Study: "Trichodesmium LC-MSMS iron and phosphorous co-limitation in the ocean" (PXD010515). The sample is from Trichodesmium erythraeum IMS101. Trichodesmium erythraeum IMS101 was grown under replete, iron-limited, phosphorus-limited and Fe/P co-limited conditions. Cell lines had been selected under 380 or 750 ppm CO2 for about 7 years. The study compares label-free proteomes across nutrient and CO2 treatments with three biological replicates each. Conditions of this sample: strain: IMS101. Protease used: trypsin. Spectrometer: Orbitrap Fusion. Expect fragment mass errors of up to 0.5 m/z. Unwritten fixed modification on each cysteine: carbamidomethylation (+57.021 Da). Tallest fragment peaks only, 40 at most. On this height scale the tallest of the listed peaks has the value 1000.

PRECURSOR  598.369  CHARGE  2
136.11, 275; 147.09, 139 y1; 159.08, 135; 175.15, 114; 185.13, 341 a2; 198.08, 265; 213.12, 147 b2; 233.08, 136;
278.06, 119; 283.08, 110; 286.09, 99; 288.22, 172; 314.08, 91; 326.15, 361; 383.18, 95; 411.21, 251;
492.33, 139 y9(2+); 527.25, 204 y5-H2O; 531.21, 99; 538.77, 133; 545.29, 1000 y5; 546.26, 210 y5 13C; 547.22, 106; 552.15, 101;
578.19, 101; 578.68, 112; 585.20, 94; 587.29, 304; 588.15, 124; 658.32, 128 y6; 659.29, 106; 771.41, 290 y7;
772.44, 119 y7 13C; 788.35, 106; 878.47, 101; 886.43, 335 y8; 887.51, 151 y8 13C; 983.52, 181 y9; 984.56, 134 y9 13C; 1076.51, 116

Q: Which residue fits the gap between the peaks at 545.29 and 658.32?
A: Gap of 113.03 observed, consistent with residue mass 113.08 for leucine or isoleucine (L/I).

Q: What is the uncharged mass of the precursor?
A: A neutral mass of 1194.723 Da follows from (m/z − 1.00728) × 2.

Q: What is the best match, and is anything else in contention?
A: {"IVPDLIPSTLK": "confident"}

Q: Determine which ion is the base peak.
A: Assignment for m/z 545.29: y5, i.e. the last 5 residues (PSTLK), charge 1+.

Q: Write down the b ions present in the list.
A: b2.

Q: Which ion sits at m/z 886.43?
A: That peak, m/z 886.43, is y8: the last 8 residues (DLIPSTLK), charge 1+.